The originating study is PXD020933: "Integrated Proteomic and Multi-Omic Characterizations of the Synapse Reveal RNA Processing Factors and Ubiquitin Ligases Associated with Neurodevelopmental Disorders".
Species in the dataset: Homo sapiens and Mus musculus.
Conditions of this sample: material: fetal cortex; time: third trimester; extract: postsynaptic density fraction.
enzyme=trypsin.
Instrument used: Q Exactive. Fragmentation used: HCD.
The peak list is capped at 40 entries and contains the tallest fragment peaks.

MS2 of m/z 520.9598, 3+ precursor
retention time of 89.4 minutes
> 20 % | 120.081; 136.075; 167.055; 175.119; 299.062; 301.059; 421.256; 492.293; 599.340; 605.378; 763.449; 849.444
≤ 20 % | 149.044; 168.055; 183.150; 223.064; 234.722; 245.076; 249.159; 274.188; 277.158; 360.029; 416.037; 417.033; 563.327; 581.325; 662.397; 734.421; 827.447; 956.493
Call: (+42.01)-KVESLLDELAFVR
Probability: 0.85
Competing matches: something else, probability 0.15
Modifications: acetylation on the N-terminus
Molecular formula: C71H117N17O22
Stretches of unproven order: K1-L5
What each peak is: 120.081 immonium F | 175.119 y1 | 245.076 internal DE | 274.188 y2 | 421.256 y3 | 492.293 y4 | 581.325 b5-H2O | 599.340 b5 | 605.378 y5 | 734.421 y6 | 827.447 b7 | 849.444 y7 | 956.493 b8